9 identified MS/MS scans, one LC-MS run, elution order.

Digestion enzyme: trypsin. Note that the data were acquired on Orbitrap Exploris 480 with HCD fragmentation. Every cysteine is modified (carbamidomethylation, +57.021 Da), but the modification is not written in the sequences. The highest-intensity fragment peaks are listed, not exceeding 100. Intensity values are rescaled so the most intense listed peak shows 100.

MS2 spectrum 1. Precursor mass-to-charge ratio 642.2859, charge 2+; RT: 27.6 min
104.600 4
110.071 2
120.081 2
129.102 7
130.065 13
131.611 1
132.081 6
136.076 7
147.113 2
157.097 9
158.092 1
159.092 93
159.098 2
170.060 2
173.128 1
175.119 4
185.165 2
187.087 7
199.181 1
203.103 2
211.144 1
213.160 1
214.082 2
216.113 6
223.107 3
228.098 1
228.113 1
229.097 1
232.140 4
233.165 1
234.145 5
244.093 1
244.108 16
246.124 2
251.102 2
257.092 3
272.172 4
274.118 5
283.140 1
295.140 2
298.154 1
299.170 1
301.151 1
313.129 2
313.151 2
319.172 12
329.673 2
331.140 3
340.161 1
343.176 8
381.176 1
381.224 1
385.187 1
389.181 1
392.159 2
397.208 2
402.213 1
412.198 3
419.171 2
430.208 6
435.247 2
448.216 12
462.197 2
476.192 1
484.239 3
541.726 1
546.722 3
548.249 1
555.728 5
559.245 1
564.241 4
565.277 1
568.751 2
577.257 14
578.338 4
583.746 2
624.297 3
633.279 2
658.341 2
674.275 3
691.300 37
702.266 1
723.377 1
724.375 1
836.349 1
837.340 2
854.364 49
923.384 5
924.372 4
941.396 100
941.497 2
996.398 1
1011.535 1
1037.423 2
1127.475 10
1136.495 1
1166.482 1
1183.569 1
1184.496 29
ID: VGWSYNEESGR
ID confidence: confident, 99%
Calculated mass: 1282.5578 Da
Error: -0.5 ppm
Intensity explained: 80%
Peak annotations: a2 at 129.102, imm. Y at 136.076, b2 at 157.097, y1-NH3 at 158.092, imm. W at 159.092, y1 at 175.119, int(GW-CO) at 216.113, int(SY-CO) at 223.107, y2 at 232.140, int(NE) at 244.093, int(GW) at 244.108, int(WS-CO) at 246.124, int(SY) at 251.102, int(WS) at 274.118, int(GWS-H2O) at 313.129, y3 at 319.172, int(GWS) at 331.140, b3 at 343.176, a4 at 402.213, b4-H2O at 412.198, y7-NH3++ at 419.171, b4 at 430.208, y4 at 448.216, y8-H2O++ at 462.197, y9-NH3++ at 555.728, y5-H2O at 559.245, y9++ at 564.241, y5 at 577.257, y10-H2O++ at 583.746, prec-H2O++ at 633.279, y6-NH3 at 674.275, y6 at 691.300, y7-NH3 at 837.340, y7 at 854.364, y8-H2O at 923.384, y8-NH3 at 924.372, y8 at 941.396, y9 at 1127.475, y10-H2O at 1166.482, y10 at 1184.496

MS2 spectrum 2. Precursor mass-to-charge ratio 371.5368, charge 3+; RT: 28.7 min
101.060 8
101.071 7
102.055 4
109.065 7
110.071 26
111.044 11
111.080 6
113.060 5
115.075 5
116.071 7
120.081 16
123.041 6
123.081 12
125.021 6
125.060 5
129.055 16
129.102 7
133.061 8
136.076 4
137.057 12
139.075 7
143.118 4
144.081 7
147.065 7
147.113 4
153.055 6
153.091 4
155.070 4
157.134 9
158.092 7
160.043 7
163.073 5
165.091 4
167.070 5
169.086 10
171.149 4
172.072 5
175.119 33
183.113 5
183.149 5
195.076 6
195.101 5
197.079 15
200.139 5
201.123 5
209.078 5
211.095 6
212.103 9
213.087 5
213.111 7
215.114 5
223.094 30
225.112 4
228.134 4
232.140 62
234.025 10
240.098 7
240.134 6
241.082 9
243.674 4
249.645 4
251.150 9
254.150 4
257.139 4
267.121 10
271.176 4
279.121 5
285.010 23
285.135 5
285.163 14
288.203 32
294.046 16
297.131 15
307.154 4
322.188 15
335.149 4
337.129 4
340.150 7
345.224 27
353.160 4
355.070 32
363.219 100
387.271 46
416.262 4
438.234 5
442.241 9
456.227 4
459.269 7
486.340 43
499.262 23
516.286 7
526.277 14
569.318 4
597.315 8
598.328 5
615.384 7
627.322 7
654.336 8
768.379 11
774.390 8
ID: ALHFGAGNIGR
ID confidence: confident, 99%
Calculated mass: 1111.5887 Da
Error: -0.1 ppm
Intensity explained: 29%
Peak annotations: imm. H at 110.071, imm. F at 120.081, a2 at 157.134, y1-NH3 at 158.092, y1 at 175.119, y2-NH3 at 215.114, y2 at 232.140, b3 at 322.188, y3 at 345.224, y4-NH3 at 442.241, y9-NH3++ at 456.227, y4 at 459.269, y5-NH3 at 499.262, y5 at 516.286, b5 at 526.277, a6 at 569.318, b6 at 597.315, y7-NH3 at 627.322, b7 at 654.336, b8 at 768.379, y8-NH3 at 774.390

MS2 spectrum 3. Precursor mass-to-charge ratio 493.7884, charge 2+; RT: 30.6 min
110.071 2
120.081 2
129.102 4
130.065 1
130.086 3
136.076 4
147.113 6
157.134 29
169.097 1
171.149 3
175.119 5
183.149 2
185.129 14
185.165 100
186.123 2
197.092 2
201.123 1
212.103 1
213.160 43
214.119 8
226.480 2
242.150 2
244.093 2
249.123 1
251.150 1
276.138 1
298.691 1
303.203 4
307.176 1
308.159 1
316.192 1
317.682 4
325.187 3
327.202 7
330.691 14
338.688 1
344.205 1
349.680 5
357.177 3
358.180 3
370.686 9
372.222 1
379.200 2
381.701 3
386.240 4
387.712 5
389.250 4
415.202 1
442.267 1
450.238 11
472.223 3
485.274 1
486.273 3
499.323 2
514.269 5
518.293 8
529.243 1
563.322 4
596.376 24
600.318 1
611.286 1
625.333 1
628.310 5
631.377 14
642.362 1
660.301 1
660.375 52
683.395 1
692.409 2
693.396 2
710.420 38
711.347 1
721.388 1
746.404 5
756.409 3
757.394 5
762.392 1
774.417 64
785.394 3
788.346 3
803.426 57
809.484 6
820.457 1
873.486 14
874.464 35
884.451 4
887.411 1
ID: IVNPIM(+15.99)GVK
ID confidence: confident, 99%
Calculated mass: 985.5630 Da
Error: -0.8 ppm
Intensity explained: 62%
Peak annotations: y1-H2O at 129.102, y1-NH3 at 130.086, y1 at 147.113, a2 at 185.165, int(VN-CO) at 186.123, int(NP) at 212.103, b2 at 213.160, int(VN) at 214.119, y6-CH4SO++ at 298.691, y3 at 303.203, int(NPI) at 325.187, b3 at 327.202, y6++ at 330.691, int(PIM(+15.99)) at 358.180, y7-NH3++ at 379.200, y4-CH4SO at 386.240, y7++ at 387.712, int(PIM(+15.99)G) at 415.202, y4 at 450.238, int(NPIM(+15.99)) at 472.223, prec-NH3++ at 485.274, y5-CH4SO at 499.323, int(PIM(+15.99)GV) at 514.269, y5 at 563.322, y6-CH4SO at 596.376, y6 at 660.375, y7-CH4SO at 710.420, y7-NH3 at 757.394, y7 at 774.417, y8-CH4SO at 809.484, y8 at 873.486
Likely interfering peptide: LAGDLETLR [z=2] - y1 at 175.119, b2 at 185.129, b3 at 242.150, b4 at 357.177, y3 at 389.250, y4 at 518.293, y5 at 631.377, y6 at 746.404, y7 at 803.426, y8 at 874.464

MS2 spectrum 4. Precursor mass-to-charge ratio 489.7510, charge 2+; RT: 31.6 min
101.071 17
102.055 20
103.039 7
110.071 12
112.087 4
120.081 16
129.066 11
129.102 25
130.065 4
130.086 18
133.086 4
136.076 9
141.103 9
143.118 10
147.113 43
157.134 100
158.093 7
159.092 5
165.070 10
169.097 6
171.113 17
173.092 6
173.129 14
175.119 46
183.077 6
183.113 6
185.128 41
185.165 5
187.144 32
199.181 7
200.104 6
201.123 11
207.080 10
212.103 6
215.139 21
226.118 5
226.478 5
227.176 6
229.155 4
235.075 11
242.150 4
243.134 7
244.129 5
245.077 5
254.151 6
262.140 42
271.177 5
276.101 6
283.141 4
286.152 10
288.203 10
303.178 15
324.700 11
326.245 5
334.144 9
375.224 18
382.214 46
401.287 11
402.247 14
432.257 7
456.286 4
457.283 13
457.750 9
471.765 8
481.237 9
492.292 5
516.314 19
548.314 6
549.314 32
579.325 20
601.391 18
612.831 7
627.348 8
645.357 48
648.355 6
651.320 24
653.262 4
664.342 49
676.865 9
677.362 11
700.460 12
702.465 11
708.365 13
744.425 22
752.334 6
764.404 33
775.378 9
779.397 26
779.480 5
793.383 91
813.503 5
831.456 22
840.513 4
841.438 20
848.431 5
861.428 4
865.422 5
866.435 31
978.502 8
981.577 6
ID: M(+15.99)SVEDIIR
ID confidence: confident, 99%
Calculated mass: 977.4852 Da
Error: +2.3 ppm
Intensity explained: 18%
Peak annotations: imm. E at 102.055, imm. R-NH3 at 112.087, y1-NH3 at 158.093, y1 at 175.119, a2 at 207.080, b2 at 235.075, y2-NH3 at 271.177, y2 at 288.203, b3 at 334.144, y3 at 401.287, prec-CH4SO++ at 457.750, prec-NH3++ at 481.237, y4 at 516.314, y5-H2O at 627.348, y5 at 645.357, y6 at 744.425, y7 at 831.456
Likely interfering peptide: IGAENSGHVILLDK [z=3] - y1 at 147.113, b2 at 171.113, b3 at 242.150, y2 at 262.140, y3 at 375.224, y5 at 601.391, y6 at 700.460, b9 at 865.422, b10 at 978.502, y9 at 981.577

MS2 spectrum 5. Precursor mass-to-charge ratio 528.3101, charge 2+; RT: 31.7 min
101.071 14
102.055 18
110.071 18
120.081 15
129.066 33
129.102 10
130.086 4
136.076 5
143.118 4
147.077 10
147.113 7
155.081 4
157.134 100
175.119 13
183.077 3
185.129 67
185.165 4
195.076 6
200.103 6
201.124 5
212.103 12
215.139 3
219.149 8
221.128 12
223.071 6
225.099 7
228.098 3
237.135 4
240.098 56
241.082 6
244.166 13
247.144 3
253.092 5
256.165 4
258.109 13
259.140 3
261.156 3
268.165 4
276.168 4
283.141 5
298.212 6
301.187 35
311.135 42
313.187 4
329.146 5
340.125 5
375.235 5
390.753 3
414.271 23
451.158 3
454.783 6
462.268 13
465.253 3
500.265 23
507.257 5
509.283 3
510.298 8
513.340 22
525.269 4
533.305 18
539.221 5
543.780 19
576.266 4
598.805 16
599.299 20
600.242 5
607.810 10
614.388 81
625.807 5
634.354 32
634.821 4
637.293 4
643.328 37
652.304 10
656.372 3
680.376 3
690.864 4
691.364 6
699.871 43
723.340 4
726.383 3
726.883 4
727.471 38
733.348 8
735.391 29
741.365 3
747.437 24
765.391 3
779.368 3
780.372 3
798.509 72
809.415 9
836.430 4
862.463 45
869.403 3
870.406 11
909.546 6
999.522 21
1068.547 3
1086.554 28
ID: EQALTVLGPK
ID confidence: confident, 99%
Calculated mass: 1054.6023 Da
Error: +3.2 ppm
Intensity explained: 35%
Peak annotations: imm. Q at 101.071, a1 at 102.055, y1-H2O at 129.102, y1-NH3 at 130.086, y1 at 147.113, b2-H2O at 240.098, b2-NH3 at 241.082, y2 at 244.166, b2 at 258.109, int(LGP) at 268.165, y3 at 301.187, b3-H2O at 311.135, int(QAL) at 313.187, b3 at 329.146, y8-H2O++ at 390.753, y4 at 414.271, y9-H2O++ at 454.783, y5 at 513.340, b5-H2O at 525.269, y6 at 614.388, y7 at 727.471, y8 at 798.509, y9-NH3 at 909.546
Likely interfering peptide: LALAQSHDITASVTR [z=3] - y1 at 175.119, b2 at 185.129, y2 at 276.168, b3 at 298.212, y3 at 375.235, y4 at 462.268, y5 at 533.305, y6 at 634.354, y7 at 747.437, b8 at 836.430, y8 at 862.463, y9 at 999.522, y10 at 1086.554

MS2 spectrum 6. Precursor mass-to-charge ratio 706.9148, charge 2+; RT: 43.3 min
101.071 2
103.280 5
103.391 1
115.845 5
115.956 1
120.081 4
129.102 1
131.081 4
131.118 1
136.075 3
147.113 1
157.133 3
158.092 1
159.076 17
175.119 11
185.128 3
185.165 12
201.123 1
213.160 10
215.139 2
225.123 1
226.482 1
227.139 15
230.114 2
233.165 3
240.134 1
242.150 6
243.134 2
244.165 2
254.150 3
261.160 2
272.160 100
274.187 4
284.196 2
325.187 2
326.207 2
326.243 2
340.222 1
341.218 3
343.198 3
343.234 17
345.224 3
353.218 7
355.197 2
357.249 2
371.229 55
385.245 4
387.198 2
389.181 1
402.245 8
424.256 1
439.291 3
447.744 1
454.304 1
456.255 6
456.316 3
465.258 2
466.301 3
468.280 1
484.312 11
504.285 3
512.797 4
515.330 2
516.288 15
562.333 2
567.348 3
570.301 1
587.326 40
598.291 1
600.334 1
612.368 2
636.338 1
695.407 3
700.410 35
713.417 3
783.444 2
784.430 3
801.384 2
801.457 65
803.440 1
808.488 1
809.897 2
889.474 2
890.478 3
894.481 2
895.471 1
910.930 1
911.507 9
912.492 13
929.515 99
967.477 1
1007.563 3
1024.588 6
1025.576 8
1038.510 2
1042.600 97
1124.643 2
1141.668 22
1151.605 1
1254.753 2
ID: SALVIQTLANGAVR
ID confidence: confident, 99%
Calculated mass: 1411.8147 Da
Error: +0.2 ppm
Intensity explained: 88%
Peak annotations: imm. Q at 101.071, a2 at 131.081, int(AL-CO) at 157.133, y1-NH3 at 158.092, b2 at 159.076, y1 at 175.119, int(AL) at 185.128, int(LV-CO) at 185.165, int(LV) at 213.160, int(TL) at 215.139, int(QT) at 230.114, int(IQ) at 242.150, a3 at 244.165, b3-H2O at 254.150, b3 at 272.160, y2 at 274.187, int(ALV) at 284.196, int(IQT-H2O) at 325.187, int(LVI) at 326.243, int(VIQ) at 341.218, int(IQT) at 343.198, a4 at 343.234, y3 at 345.224, b4-H2O at 353.218, b4 at 371.229, y4 at 402.245, int(LVIQ) at 454.304, y9-H2O++ at 456.255, a5 at 456.316, y9++ at 465.258, b5-H2O at 466.301, b5 at 484.312, y10-H2O++ at 512.797, y5 at 516.288, y11-H2O++ at 562.333, y6-NH3 at 570.301, y6 at 587.326, b6 at 612.368, b7-H2O at 695.407, y7 at 700.410, b7 at 713.417, y8-H2O at 783.444, y8-NH3 at 784.430, y8 at 801.457, b8-H2O at 808.488, y9-H2O at 911.507, y9-NH3 at 912.492, y9 at 929.515, y10-H2O at 1024.588, y10-NH3 at 1025.576, y10 at 1042.600, y11-NH3 at 1124.643, y11 at 1141.668, y12 at 1254.753

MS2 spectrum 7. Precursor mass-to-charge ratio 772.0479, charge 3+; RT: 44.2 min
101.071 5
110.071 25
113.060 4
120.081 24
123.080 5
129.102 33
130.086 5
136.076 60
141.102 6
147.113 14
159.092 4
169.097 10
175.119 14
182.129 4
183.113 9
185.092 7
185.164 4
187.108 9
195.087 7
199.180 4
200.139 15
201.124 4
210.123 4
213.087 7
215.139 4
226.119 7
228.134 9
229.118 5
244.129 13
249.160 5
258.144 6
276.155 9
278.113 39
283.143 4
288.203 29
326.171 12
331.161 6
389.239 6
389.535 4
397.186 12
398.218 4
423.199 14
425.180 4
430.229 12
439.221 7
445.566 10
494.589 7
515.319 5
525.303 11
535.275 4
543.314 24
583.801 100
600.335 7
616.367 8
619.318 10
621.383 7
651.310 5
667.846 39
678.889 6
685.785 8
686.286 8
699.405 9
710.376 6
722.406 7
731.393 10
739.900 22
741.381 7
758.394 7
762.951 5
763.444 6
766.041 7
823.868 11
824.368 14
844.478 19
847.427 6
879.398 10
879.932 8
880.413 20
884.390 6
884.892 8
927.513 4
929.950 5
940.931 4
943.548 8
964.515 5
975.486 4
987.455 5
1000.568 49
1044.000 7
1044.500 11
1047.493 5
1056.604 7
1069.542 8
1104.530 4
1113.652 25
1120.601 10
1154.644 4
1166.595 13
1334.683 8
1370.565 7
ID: QVLDVLSEYYEQHNANVHR
ID confidence: confident, 99%
Calculated mass: 2313.1138 Da
Error: +3.5 ppm
Intensity explained: 21%
Peak annotations: a1 at 101.071, imm. H at 110.071, imm. Y at 136.076, y1 at 175.119, a2 at 200.139, b2-H2O at 210.123, b2 at 228.134, b4-NH3 at 439.221, y6 at 710.376, prec-H2O+++ at 766.041, y13++ at 823.868, y13++ 13C at 824.368, y7 at 847.427, y14++ at 880.413, y15++ at 929.950, y8 at 975.486, y16++ at 987.455, y17++ at 1044.000, y17++ 13C at 1044.500, y9 at 1104.530

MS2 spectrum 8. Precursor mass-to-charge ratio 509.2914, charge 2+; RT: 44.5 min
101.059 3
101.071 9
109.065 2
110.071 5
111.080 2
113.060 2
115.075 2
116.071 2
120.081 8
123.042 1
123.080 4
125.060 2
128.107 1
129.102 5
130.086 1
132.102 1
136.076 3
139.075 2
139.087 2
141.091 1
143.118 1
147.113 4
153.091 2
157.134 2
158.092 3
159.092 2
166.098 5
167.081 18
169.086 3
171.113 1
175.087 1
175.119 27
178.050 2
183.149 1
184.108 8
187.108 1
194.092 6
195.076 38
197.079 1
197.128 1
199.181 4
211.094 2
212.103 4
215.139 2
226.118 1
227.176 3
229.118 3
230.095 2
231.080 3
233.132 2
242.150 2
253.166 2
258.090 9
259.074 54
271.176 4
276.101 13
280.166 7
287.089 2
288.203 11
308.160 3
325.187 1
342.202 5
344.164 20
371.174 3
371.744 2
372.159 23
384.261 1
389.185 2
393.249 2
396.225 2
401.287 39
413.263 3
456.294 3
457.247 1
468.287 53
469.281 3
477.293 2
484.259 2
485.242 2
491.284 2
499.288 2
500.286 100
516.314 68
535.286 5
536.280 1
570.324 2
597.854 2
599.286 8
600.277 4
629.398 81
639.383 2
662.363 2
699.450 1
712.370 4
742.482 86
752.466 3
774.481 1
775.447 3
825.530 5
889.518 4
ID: QM(+15.99)ILDLLR
ID confidence: confident, 99%
Calculated mass: 1016.5689 Da
Error: -0.6 ppm
Intensity explained: 66%
Peak annotations: a1 at 101.071, y1-NH3 at 158.092, y1 at 175.119, int(IL-CO) at 199.181, b2-CH4SO at 212.103, int(IL) at 227.176, int(LD) at 229.118, b2-H2O at 258.090, b2-NH3 at 259.074, y2-NH3 at 271.176, b2 at 276.101, y2 at 288.203, b3-CH4SO at 325.187, int(ILD) at 342.202, b3-H2O at 371.174, y6++ at 371.744, b3-NH3 at 372.159, y3-NH3 at 384.261, b3 at 389.185, y3 at 401.287, prec-CH4SO++ at 477.293, b4-H2O at 484.259, b4-NH3 at 485.242, y4-NH3 at 499.288, prec-H2O++ at 500.286, y4 at 516.314, b5-H2O at 599.286, y5 at 629.398, b6-H2O at 712.370, y6 at 742.482, y7 at 889.518

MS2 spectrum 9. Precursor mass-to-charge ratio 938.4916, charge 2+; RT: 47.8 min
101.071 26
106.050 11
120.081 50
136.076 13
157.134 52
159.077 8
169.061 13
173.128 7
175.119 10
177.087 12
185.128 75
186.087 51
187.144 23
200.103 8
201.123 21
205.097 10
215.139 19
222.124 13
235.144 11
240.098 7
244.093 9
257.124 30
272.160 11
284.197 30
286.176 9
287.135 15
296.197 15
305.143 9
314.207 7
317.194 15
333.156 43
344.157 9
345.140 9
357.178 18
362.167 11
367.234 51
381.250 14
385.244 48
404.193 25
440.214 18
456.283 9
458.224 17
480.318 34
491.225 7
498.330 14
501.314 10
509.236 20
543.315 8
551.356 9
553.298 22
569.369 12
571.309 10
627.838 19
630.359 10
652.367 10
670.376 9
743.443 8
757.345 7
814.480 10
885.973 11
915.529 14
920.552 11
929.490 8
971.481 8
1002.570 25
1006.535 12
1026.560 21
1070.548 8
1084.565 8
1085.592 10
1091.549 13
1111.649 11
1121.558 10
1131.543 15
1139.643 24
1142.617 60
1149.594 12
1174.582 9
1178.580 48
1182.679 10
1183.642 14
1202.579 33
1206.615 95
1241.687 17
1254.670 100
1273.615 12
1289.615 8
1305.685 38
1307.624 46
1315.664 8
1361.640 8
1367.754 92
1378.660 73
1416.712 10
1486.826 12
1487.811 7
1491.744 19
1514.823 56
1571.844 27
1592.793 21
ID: AIVTLAEGDRIDIFGQAS
ID confidence: confident, 99%
Calculated mass: 1874.9738 Da
Error: -2.7 ppm
Intensity explained: 66%
Peak annotations: imm. Q at 101.071, y1 at 106.050, imm. F at 120.081, a2 at 157.134, y2-H2O at 159.077, int(VT-CO) at 173.128, y2 at 177.087, b2 at 185.128, int(GQ) at 186.087, int(TL-CO) at 187.144, int(QA) at 200.103, int(VT) at 201.123, int(FG) at 205.097, int(TL) at 215.139, int(GQA) at 257.124, b3 at 284.197, int(TLA) at 286.176, y3-H2O at 287.135, int(IVT-H2O) at 296.197, y3 at 305.143, int(IVT) at 314.207, int(FGQ) at 333.156, y4-H2O at 344.157, y4-NH3 at 345.140, y4 at 362.167, b4-H2O at 367.234, b4 at 385.244, int(FGQA) at 404.193, b5-H2O at 480.318, y5-H2O at 491.225, b5 at 498.330, y5 at 509.236, b6-H2O at 551.356, b6 at 569.369, b12++ at 627.838, b17++ at 885.973, prec-H2O++ at 929.490, y9 at 1006.535, b10 at 1026.560, a11 at 1111.649, y10 at 1121.558, b11 at 1139.643, y11 at 1178.580, b12 at 1254.670, y12-H2O at 1289.615, y12 at 1307.624, y13-NH3 at 1361.640, b13 at 1367.754, y13 at 1378.660, a14 at 1486.826, y14 at 1491.744, b14 at 1514.823, b15 at 1571.844, y15 at 1592.793